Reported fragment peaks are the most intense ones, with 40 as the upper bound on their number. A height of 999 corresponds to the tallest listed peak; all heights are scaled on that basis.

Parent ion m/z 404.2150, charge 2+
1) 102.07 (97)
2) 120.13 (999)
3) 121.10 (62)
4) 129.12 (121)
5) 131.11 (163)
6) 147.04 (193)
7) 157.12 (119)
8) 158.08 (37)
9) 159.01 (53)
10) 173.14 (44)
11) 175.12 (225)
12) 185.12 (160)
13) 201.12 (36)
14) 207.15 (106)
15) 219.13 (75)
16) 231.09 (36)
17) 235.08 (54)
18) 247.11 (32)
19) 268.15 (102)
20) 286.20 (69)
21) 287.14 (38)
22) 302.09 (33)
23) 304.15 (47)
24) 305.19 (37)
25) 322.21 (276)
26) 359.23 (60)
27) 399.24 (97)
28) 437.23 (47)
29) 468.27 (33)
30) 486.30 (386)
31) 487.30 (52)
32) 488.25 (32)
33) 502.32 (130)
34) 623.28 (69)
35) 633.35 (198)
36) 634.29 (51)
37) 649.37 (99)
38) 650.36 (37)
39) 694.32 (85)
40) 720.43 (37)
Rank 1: SSFSITR[+10.0083]
Confidence: almost certain, 99%
Modified residues: a heavy SILAC label on R7
Calculated mass: 806.4162 Da
Precursor mass error: -0.9 ppm
Bonds covered: 6 of 6
From protein: Thyroid hormone receptor-associated protein 3 (THRAP3, Q9Y2W1)
Position in protein: 559-565
Observed mass: 806.415 Da
Peaks accounted for:
- immonium F, 120.13
- a2, 147.04
- b2-H2O, 157.12
- b2, 175.12
- y1, 185.12
- y2-H2O, 268.15
- y2, 286.20
- b3-H2O, 304.15
- b3, 322.21
- y3, 399.24
- y4-H2O, 468.27
- y4, 486.30
- y4 iso1, 487.30
- b6, 623.28
- y5, 633.35
- y5 iso1, 634.29
- y6, 720.43

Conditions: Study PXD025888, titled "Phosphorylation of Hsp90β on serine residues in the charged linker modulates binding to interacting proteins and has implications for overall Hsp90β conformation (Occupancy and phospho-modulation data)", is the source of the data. Organism(s): Homo sapiens. Instrument of acquisition: Orbitrap Fusion. Expect fragment mass errors of up to 0.5 m/z.